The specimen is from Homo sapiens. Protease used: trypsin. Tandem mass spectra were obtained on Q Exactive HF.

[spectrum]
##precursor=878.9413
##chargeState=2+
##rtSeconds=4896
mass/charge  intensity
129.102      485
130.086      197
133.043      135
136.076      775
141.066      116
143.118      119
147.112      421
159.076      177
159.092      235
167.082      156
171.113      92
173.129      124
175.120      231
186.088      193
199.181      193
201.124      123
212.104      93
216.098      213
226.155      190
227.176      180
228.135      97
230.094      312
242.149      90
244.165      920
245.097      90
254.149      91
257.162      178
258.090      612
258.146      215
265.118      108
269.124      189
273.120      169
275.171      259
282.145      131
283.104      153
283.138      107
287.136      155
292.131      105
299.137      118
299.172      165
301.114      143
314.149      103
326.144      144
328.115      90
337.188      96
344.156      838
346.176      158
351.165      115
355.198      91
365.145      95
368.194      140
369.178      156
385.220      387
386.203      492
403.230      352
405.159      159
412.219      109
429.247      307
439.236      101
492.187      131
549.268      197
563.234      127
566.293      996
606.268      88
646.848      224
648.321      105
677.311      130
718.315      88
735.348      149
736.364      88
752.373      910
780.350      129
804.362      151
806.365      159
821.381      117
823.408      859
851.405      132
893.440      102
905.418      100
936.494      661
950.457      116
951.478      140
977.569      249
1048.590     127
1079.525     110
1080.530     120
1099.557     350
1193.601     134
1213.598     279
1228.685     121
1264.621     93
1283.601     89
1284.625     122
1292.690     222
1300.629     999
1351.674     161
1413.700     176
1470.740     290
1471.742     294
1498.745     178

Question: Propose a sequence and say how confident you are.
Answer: {"ASQGISNYLAWYQQK": "99%"}

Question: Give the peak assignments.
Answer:
* 129.102 = y1-H2O
* 130.086 = y1-NH3
* 136.076 = Imm-Y
* 141.066 = b2-H2O
* 143.118 = GI-CO internal
* 147.112 = y1
* 159.076 = b2
* 159.092 = Imm-W
* 171.113 = GI internal
* 173.129 = IS-CO internal
* 186.088 = QG internal
* 201.124 = IS internal
* 216.098 = SQ internal
* 257.162 = y2-H2O
* 258.146 = y2-NH3
* 269.124 = b3-H2O
* 273.120 = SQG internal
* 275.171 = y2
* 287.136 = b3
* 292.131 = YQ internal
* 299.172 = QGI internal
* 326.144 = b4-H2O
* 344.156 = b4
* 365.145 = SNY internal
* 385.220 = y3-H2O
* 386.203 = y3-NH3
* 403.230 = y3
* 439.236 = b5-H2O
* 549.268 = y4-NH3
* 566.293 = y4
* 606.268 = WYQQ internal
* 735.348 = y5-NH3
* 752.373 = y5
* 804.362 = b8-NH3
* 821.381 = b8
* 823.408 = y6
* 936.494 = y7
* 1099.557 = y8
* 1213.598 = y9
* 1283.601 = y10-NH3
* 1300.629 = y10
* 1413.700 = y11
* 1470.740 = y12
* 1471.742 = y12 13C